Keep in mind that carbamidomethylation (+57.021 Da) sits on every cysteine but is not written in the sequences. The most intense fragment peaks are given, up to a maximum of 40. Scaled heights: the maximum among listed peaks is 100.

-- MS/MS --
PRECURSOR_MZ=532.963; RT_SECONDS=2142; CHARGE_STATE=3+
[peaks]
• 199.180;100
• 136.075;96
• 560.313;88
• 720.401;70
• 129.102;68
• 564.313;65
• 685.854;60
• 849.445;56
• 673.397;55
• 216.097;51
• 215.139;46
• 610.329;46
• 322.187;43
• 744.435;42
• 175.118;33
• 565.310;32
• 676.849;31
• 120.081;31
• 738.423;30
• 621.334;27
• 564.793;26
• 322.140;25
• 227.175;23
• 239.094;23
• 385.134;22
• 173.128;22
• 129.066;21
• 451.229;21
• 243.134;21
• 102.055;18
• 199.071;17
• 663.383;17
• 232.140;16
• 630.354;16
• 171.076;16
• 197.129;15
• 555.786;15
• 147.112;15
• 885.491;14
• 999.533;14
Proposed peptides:
1) LIEIENFKSYKGR, very strong, 99%
Modified residues: none | Molecular formula: C73H117N19O21 | Intensity explained: 45% | Backbone bonds with an ion: 9 of 12 | Protein match: Structural maintenance of chromosomes protein 1A (SMC1A, Q14683) | Position in protein: 6-18 | Taxon: Homo sapiens | Order taken from the database: S9-K11
Fragment ions: immonium E 102.055, immonium F 120.081, immonium Y 136.075, y1 175.118, a2 199.180, internal-IE-CO 215.139, b2 227.175, y2 232.140, internal-IE 243.134, y9-H2O^2 555.786, y9^2 564.793, y5 610.329, y10^2 621.334, y11-H2O^2 676.849, y11^2 685.854, y6 738.423, y7 885.491, y8 999.533

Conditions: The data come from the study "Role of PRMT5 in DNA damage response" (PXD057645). Source species: Homo sapiens. Recorded for this sample: treatment: untreated. The enzyme used for digestion was trypsin. Acquisition: HCD on Orbitrap Exploris 240.